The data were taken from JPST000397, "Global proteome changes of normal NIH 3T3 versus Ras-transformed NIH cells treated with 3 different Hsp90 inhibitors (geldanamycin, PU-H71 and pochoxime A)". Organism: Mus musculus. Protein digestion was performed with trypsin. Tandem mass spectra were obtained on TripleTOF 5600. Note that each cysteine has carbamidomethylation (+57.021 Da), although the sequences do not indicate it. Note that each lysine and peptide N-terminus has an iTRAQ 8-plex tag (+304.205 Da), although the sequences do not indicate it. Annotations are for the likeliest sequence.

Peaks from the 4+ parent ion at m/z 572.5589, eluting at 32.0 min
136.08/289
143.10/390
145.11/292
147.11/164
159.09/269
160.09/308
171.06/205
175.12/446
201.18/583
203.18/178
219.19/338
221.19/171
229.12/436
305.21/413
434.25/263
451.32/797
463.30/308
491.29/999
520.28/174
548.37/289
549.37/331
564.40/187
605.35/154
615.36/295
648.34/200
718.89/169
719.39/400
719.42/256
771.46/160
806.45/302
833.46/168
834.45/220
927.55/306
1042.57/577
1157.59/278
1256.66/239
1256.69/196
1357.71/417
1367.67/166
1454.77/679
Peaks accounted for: 175.12 -> y1 +R; 615.36 -> y6; 771.46 -> y8 +GV; 927.55 -> y9 +R; 1042.57 -> y10 +D; 1157.59 -> y11 +D; 1256.66 -> y12 +V; 1357.71 -> y13 +T; 1454.77 -> y14 +P; 491.29 -> b1 +W; 719.39 -> b3 +ID; 833.46 -> b4 +N; 718.89 -> y14-H2O 2+; 463.30 -> a1; 229.12 -> internal ID; 159.09 -> immonium W; 305.21 -> tag ion
Peptide: WIDNPTVDDRGVGQAAIR
P(correct): 99%
Formula: C92[13C]7H159N30[15N]O31 | Share of listed intensity explained: 50% | Bonds covered: 11 of 17 | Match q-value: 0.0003 | Protein match: Vinculin (Vcl, Q64727) | Protein positions: 503-520 | Taxon: Mus musculus | Observed mass: 2286.206 Da | Residues whose order the peaks leave open: I2-D3, G11-V12, G13-I17